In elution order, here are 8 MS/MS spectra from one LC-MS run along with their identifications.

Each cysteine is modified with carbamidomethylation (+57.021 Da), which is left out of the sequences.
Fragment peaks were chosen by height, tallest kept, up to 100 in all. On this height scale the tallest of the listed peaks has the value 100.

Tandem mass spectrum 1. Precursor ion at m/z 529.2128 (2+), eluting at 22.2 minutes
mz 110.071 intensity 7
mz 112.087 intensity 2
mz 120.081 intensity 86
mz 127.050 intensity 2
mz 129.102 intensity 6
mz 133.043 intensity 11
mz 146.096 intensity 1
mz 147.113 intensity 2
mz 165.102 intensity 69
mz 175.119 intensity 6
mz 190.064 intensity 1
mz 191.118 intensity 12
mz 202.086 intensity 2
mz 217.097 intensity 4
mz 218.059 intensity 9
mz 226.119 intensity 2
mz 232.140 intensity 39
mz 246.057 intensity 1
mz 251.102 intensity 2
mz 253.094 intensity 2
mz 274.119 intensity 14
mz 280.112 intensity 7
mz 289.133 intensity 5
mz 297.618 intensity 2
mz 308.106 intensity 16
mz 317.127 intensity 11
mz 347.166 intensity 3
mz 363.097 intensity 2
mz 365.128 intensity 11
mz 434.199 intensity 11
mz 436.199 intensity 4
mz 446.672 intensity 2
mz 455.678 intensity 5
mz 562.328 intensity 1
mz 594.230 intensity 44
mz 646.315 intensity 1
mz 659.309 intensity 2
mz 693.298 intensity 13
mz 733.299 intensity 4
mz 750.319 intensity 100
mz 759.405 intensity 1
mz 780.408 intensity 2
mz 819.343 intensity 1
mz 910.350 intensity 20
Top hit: FCGVCSDGR
Est. probability: 0.99
Labelled peaks:
m/z 175.119: y1
m/z 232.140: y2
m/z 347.166: y3
m/z 434.199: y4
m/z 594.230: y5
m/z 297.618: y5(2+)
m/z 693.298: y6
m/z 750.319: y7
m/z 910.350: y8
m/z 455.678: y8(2+)
m/z 308.106: b2
m/z 365.128: b3
m/z 733.299: y7-17
m/z 446.672: y8-18(2+)
m/z 280.112: a2
m/z 190.064: CG-28 internal
m/z 218.059: CG internal
m/z 317.127: CGV internal
m/z 363.097: CSD internal
m/z 112.087: imm(R-17)
m/z 120.081: imm(F)
m/z 133.043: imm(C(cam))

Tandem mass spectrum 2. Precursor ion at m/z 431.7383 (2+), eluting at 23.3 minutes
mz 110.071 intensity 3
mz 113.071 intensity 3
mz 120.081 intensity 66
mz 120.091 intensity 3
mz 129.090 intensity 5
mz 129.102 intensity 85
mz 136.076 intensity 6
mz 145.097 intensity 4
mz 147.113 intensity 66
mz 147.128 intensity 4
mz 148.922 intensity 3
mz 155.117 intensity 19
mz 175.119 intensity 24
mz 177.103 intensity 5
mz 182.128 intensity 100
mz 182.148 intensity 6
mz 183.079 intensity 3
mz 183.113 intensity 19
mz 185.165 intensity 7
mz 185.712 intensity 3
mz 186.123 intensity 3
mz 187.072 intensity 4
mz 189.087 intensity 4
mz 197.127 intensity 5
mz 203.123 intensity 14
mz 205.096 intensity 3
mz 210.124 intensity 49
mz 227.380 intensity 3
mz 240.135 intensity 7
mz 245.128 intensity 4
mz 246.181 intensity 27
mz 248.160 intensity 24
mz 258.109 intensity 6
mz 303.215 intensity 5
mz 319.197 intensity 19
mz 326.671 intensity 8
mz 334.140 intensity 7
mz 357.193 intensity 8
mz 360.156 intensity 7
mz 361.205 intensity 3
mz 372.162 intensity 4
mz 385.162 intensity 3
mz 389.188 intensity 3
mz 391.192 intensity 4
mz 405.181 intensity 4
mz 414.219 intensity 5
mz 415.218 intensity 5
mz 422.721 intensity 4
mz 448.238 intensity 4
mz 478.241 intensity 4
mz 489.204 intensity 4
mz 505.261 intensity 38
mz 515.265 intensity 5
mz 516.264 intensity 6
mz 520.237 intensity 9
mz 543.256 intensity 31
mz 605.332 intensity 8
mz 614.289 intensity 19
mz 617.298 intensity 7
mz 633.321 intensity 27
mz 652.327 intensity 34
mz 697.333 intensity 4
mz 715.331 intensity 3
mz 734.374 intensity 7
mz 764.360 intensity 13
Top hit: KEMLDVK
Est. probability: 0.90
Labelled peaks:
m/z 147.113: y1
m/z 246.181: y2
m/z 361.205: y3
m/z 605.332: y5
m/z 734.374: y6
m/z 389.188: b3
m/z 617.298: b5
m/z 129.102: y1-18
m/z 240.135: b2-18
m/z 372.162: b3-17

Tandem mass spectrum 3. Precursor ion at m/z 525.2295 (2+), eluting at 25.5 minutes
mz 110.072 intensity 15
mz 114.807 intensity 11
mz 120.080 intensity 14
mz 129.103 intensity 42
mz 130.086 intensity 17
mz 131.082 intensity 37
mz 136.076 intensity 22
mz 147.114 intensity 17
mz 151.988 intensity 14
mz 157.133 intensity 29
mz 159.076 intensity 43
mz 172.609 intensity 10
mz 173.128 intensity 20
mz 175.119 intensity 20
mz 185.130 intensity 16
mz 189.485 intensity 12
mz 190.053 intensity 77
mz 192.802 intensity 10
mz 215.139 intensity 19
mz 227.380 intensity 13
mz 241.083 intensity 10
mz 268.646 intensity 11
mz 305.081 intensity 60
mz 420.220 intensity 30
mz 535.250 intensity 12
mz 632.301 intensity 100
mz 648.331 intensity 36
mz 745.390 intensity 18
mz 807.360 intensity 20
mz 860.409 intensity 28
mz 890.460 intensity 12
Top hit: (+42.01)-M(+15.99)DLPDSASR
Est. probability: 0.99
Labelled peaks:
m/z 175.119: y1
m/z 420.220: y4
m/z 535.250: y5
m/z 632.301: y6
m/z 745.390: y7
m/z 860.409: y8
m/z 190.053: b1
m/z 305.081: b2
m/z 241.083: b2-64
m/z 131.082: SA-28 internal
m/z 159.076: SA internal

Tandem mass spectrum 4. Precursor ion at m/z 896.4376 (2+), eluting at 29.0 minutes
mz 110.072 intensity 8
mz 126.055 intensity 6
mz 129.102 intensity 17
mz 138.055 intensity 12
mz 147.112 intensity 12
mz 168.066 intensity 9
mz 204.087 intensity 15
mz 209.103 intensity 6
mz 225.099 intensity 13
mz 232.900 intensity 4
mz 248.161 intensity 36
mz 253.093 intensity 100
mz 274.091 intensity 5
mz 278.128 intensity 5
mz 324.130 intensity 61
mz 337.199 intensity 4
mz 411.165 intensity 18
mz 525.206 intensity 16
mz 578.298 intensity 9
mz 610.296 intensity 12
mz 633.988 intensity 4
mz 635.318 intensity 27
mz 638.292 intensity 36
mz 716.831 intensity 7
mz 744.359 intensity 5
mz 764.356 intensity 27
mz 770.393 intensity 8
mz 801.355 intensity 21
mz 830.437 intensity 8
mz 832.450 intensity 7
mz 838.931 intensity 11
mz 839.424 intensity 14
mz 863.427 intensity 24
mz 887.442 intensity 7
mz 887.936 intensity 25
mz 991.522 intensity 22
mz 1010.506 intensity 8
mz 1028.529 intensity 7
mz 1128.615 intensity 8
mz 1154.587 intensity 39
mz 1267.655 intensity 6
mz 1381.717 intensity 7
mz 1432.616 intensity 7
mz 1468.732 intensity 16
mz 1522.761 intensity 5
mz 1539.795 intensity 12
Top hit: DHASNIYKVEGGCITK
Est. probability: 0.99
Labelled peaks:
m/z 147.112: y1
m/z 248.161: y2
m/z 578.298: y5
m/z 635.318: y6
m/z 764.356: y7
m/z 863.427: y8
m/z 991.522: y9
m/z 1154.587: y10
m/z 1267.655: y11
m/z 1381.717: y12
m/z 1468.732: y13
m/z 1539.795: y14
m/z 770.393: y14(2+)
m/z 838.931: y15(2+)
m/z 253.093: b2
m/z 324.130: b3
m/z 411.165: b4
m/z 525.206: b5
m/z 638.292: b6
m/z 801.355: b7
m/z 1028.529: b9
m/z 129.102: y1-18
m/z 1522.761: y14-17
m/z 1010.506: b9-18
m/z 225.099: a2
m/z 610.296: a6
m/z 887.442: precursor-18(2+)
m/z 887.936: precursor-17(2+)
m/z 209.103: HA internal
m/z 110.072: imm(H)

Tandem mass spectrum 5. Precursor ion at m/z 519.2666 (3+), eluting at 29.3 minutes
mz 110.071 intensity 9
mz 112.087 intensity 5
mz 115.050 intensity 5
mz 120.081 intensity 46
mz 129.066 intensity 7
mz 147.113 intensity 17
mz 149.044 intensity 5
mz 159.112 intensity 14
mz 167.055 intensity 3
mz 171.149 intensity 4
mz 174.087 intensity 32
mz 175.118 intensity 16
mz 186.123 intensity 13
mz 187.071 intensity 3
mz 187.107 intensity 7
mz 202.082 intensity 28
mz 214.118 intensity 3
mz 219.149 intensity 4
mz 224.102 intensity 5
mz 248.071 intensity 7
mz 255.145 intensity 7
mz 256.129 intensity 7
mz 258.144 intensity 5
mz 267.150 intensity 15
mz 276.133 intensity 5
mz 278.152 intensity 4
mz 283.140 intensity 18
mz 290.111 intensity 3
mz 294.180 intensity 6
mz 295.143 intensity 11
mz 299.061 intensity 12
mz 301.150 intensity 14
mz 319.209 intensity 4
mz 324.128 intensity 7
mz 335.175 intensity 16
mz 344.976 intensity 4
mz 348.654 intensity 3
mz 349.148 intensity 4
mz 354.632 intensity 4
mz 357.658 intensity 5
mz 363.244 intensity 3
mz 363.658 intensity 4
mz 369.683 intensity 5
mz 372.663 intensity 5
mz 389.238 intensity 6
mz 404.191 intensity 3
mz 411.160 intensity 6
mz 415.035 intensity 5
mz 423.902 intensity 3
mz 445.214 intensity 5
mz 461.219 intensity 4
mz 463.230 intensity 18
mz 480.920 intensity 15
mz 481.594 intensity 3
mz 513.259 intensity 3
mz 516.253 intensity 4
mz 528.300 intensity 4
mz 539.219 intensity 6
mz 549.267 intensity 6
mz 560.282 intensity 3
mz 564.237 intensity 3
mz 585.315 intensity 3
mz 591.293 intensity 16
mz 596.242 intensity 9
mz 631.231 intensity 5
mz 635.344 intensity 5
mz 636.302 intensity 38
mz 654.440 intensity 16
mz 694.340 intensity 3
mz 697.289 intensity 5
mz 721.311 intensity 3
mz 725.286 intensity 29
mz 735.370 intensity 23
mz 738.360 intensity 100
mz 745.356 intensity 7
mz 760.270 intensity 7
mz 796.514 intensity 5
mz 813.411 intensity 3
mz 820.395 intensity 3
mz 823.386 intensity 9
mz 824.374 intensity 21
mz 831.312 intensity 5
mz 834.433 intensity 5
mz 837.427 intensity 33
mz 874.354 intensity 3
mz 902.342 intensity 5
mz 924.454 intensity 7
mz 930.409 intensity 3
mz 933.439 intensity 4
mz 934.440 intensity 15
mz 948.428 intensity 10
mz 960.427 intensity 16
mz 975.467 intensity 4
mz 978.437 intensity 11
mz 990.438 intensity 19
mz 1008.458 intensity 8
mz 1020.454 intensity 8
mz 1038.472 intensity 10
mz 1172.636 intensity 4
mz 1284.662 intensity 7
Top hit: DRDDEEAAPLLRR
Est. probability: 0.90
Labelled peaks:
m/z 175.118: y1
m/z 654.440: y5
m/z 363.244: y6(2+)
m/z 796.514: y7
m/z 585.315: y10(2+)
m/z 1284.662: y11
m/z 480.920: y12(3+)
m/z 631.231: b5
m/z 760.270: b6
m/z 831.312: b7
m/z 902.342: b8
m/z 319.209: y5-17(2+)
m/z 874.354: a8
m/z 513.259: precursor-18(3+)
m/z 112.087: imm(R-17)
Likely interfering peptide: DAHSQGEVVSCLEK [z=3] - y1 147.113, b2 187.071, b3 324.128, y3 389.238, b4 411.160, b5 539.219, y4 549.267, b6 596.242, y5 636.302, b7 725.286, y6 735.370, y7 834.433

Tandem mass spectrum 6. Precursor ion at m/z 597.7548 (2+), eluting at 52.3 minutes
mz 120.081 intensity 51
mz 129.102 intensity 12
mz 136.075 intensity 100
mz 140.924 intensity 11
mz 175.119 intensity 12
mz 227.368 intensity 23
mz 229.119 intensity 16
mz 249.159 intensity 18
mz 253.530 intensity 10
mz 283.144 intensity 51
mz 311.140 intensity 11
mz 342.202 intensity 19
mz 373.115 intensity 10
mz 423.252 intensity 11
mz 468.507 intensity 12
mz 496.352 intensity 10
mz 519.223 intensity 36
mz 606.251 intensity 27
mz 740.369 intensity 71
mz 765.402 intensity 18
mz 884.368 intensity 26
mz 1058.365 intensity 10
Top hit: YFFMSPCDK
Est. probability: 0.90
Labelled peaks:
m/z 519.223: y4
m/z 606.251: y5
m/z 884.368: y7
m/z 311.140: b2
m/z 129.102: y1-18
m/z 283.144: a2
m/z 373.115: PCD internal
m/z 120.081: imm(F)
m/z 136.075: imm(Y)

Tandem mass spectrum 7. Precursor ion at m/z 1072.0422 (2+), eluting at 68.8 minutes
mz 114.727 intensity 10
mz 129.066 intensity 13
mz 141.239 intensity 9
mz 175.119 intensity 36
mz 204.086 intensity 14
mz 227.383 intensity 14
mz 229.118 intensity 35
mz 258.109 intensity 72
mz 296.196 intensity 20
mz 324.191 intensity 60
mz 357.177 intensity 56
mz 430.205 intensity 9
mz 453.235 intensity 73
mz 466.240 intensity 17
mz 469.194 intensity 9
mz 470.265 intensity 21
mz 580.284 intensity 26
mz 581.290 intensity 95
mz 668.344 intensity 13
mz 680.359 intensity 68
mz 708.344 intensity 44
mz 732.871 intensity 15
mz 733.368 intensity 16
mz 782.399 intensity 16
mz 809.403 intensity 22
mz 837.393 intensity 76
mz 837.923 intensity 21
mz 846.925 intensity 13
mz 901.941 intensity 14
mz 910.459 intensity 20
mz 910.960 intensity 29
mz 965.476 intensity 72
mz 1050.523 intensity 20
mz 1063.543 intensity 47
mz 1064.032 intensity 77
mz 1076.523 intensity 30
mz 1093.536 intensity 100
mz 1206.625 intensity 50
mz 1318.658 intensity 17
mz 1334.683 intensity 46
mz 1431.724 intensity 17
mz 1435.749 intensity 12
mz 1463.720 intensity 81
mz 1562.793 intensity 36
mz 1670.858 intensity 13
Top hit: (-17.03)-QLVEQVEQIQKEQNYQR
Est. probability: 0.99
Labelled peaks:
m/z 175.119: y1
m/z 466.240: y3
m/z 580.284: y4
m/z 708.344: y5
m/z 837.393: y6
m/z 965.476: y7
m/z 1093.536: y8
m/z 1206.625: y9
m/z 1334.683: y10
m/z 1463.720: y11
m/z 1562.793: y12
m/z 910.459: y14(2+)
m/z 324.191: b3
m/z 453.235: b4
m/z 581.290: b5
m/z 680.359: b6
m/z 809.403: b7
m/z 1435.749: b12
m/z 782.399: b13(2+)
m/z 1076.523: y8-17
m/z 901.941: y14-17(2+)
m/z 296.196: a3
m/z 1063.543: precursor-17(2+)
m/z 229.118: VE internal
m/z 258.109: EQ internal
m/z 357.177: VEQ internal
m/z 470.265: LVEQ internal
m/z 910.960: y14(2+) M+1

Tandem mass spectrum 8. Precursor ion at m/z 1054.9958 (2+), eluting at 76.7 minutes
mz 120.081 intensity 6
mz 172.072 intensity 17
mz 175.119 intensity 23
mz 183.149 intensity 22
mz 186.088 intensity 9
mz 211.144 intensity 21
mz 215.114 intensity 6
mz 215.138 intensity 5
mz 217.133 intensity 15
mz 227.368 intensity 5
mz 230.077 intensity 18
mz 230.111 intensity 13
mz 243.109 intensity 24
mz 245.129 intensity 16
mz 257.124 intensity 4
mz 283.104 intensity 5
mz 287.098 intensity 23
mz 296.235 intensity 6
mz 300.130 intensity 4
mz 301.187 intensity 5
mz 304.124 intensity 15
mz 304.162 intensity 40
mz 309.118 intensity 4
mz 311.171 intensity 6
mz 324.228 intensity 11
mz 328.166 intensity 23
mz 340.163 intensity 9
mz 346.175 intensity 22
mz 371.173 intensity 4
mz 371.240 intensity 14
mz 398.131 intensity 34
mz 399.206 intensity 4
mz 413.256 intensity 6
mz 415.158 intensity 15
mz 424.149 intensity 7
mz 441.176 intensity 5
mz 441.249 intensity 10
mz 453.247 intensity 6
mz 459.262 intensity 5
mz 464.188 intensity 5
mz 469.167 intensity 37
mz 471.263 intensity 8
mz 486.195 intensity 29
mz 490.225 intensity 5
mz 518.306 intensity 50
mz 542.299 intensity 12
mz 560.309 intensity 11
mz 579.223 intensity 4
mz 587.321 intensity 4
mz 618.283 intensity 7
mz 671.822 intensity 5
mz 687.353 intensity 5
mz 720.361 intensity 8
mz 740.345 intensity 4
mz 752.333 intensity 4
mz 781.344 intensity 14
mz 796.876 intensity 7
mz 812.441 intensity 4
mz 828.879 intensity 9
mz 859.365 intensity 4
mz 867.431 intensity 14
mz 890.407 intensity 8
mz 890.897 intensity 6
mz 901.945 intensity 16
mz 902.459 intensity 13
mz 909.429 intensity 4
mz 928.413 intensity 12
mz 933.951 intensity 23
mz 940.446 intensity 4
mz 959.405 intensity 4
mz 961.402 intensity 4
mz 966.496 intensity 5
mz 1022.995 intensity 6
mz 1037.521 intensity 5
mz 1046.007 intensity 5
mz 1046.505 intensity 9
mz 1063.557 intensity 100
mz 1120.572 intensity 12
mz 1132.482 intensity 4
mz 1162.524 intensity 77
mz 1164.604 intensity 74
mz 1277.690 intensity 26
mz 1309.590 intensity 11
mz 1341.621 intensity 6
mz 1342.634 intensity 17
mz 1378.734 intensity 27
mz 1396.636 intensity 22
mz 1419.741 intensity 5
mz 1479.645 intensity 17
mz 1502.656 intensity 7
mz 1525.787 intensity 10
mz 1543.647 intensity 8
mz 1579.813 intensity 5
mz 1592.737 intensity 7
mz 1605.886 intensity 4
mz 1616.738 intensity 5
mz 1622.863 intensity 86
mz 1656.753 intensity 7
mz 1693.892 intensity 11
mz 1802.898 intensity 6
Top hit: NGAPIIM(+15.99)SFPHFYQADER
Est. probability: 0.99
Labelled peaks:
m/z 175.119: y1
m/z 304.162: y2
m/z 490.225: y4
m/z 618.283: y5
m/z 781.344: y6
m/z 928.413: y7
m/z 1162.524: y9
m/z 1309.590: y10
m/z 1396.636: y11
m/z 1543.647: y12
m/z 1656.753: y13
m/z 828.879: y13(2+)
m/z 933.951: y15(2+)
m/z 172.072: b2
m/z 243.109: b3
m/z 340.163: b4
m/z 453.247: b5
m/z 796.876: y13-64(2+)
m/z 901.945: y15-64(2+)
m/z 215.114: a3
m/z 1022.995: precursor-64(2+)
m/z 1046.007: precursor-18(2+)
m/z 324.228: PII internal
m/z 471.263: PIIM(+15.99) internal
m/z 120.081: imm(F)
m/z 1046.505: precursor-18(2+) M+1

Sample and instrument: The sample under study is from Homo sapiens. Recorded for this sample: strain: ARPE-19; material: late endosomes; genotype: wild type. Cleavage enzyme: trypsin. Spectrometer: Q Exactive HF.